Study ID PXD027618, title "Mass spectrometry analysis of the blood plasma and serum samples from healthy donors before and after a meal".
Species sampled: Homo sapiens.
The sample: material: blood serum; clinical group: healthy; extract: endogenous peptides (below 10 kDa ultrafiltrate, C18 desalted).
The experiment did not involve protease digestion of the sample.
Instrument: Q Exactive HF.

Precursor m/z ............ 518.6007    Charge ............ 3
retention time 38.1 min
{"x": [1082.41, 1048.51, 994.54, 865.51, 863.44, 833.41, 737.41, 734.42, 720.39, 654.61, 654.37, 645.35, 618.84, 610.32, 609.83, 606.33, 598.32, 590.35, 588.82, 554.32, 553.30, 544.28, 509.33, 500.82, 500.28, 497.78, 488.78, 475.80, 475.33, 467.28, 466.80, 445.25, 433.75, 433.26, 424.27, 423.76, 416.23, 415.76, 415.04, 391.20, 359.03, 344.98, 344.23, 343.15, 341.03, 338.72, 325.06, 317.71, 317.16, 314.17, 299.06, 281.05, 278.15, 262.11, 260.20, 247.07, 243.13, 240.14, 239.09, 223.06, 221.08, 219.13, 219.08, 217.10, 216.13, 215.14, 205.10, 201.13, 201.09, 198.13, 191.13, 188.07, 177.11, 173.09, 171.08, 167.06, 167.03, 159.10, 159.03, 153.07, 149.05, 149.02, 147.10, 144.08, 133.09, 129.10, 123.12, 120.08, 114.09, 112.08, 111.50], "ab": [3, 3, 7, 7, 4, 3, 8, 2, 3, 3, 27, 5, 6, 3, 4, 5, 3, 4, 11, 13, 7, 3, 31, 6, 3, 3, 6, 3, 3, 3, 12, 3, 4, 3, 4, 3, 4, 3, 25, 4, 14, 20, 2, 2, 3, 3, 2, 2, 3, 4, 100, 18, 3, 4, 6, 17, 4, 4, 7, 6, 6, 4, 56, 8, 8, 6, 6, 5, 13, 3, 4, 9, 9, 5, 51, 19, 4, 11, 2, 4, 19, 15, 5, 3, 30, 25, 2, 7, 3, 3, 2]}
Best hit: DMAEIEKFDKSKL - very strong, 99%
Modified residues: none
Molecular formula: C68H112N16O23S
Monoisotopic mass: 1552.7807 Da
Bond coverage: 9 of 12
Protein's organism: Homo sapiens
Matched peaks:
mz,ion
114.09,y1-H2O
120.08,imm(F)
219.08,a2
247.07,b2
260.20,y2
314.17,int AEI
344.23,int KSK
433.26,y7²⁺
475.33,y4
488.78,y8-H2O²⁺
497.78,y8²⁺
554.32,y9²⁺
590.35,y5
609.83,y10-H2O²⁺
610.32,y10-NH3²⁺
618.84,y10²⁺
645.35,y11-H2O²⁺
654.37,y11²⁺
720.39,y6-NH3
737.41,y6
865.51,y7
994.54,y8